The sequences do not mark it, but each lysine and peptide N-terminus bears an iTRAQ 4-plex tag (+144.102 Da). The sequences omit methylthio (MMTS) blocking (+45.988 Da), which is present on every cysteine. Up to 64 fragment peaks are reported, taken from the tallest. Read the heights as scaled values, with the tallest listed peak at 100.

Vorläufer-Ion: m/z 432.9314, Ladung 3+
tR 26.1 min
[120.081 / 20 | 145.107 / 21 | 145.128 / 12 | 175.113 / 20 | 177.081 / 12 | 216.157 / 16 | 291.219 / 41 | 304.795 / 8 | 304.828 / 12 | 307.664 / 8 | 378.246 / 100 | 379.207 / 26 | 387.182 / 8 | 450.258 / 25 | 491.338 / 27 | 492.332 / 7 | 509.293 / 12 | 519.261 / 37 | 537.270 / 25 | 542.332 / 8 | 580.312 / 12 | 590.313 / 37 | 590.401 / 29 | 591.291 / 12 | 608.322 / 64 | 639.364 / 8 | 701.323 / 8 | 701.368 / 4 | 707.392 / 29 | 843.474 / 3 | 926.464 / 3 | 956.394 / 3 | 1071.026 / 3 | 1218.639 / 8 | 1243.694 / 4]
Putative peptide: SFASAVVISK
Match confidence: 99%
Alternative assignments: none close
Molecular formula: C54[13C]6H101N13[15N]2O16 | Share of listed intensity explained: 68% | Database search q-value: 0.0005 | Source protein: glycerophosphodiester phosphodiesterase (COLO4_09755, A0A1R3KB24) | Organism: Corchorus olitorius | Measured neutral mass: 1295.772 Da | Stretches of unproven order: S1-F2
Fragment assignments:
ion	m/z
y2	378.246
b5	608.322
y1	291.219
b5-H2O	590.313
b4-H2O	519.261
b6	707.392
y4	590.401
y3	491.338
b2	379.207
b3	450.258
b4	537.270
imm. F	120.081

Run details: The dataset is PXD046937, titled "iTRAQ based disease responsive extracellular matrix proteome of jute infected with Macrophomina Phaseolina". Sample: Corchorus olitorius. ECM proteins extracted with CaCl2 buffer from seedlings, acetone washed, trypsin digested, iTRAQ 4-plex labelled, pooled, SCX fractionated into 8 fractions, nanoLC-MS/MS on TripleTOF 6600 in IDA mode. Sample details: run type: fraction series; material: seedling extracellular matrix; extract: CaCl2-extracted cell wall proteins; itraq mix: uninfected control (114), Macrophomina phaseolina infected 24 h (115), 48 h (116), 96 h (117); fraction: SCX fraction 3. The proteins had been digested by trypsin. Mass spectrometer: TripleTOF 6600.